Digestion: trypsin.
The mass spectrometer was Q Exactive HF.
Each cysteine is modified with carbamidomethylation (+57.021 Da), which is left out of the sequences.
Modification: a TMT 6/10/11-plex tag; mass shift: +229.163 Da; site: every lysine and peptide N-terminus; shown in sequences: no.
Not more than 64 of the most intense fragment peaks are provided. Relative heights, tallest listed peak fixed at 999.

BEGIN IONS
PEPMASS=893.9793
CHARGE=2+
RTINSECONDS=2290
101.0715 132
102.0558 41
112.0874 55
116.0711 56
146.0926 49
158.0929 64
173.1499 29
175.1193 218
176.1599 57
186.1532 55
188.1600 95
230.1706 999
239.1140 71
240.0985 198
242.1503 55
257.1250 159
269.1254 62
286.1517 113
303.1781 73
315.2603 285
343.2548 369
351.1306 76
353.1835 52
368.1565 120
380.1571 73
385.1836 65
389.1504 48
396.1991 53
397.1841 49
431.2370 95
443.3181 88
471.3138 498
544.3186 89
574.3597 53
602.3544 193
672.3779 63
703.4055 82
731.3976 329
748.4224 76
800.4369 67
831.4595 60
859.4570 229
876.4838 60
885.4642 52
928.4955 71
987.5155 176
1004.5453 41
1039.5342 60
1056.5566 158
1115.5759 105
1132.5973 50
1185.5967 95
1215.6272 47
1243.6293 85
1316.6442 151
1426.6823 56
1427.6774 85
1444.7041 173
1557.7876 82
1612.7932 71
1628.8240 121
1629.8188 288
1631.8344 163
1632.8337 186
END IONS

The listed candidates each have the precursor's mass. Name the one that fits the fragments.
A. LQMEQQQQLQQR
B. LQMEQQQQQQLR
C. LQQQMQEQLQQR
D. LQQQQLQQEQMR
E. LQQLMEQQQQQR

A. The counts of b and y ions that match are 19 for A, 17 for B, 11 for C, 5 for D and 7 for E.

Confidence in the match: 0.99
Fragment assignments:
- whole tag, 230.17
- b2, 471.31
- b1, 343.25
- b4, 731.40
- a1, 315.26
- b5, 859.46
- y1, 175.12
- b3, 602.35
- b6, 987.52
- y11, 1444.70
- internal QQ, 257.13
- y8, 1056.56
- y10, 1316.64
- Q immonium, 101.07
- y2-NH3, 286.15
- b7, 1115.58
- y9, 1185.60
- y3, 431.24
- y4, 544.32
- a2, 443.32
- y11-NH3, 1427.68
- b8, 1243.63
- a4, 703.41
- y2, 303.18
- y7, 928.50
- y6, 800.44
- internal QQQ, 385.18
- y1-NH3, 158.09
- y5, 672.38
- y8-NH3, 1039.53
- a5, 831.46
- y11-H2O, 1426.68
- internal QL, 242.15
- R-NH3 immonium, 112.09
- a3, 574.36
- parent-NH3++, 885.46
- internal QME, 389.15
- E immonium, 102.06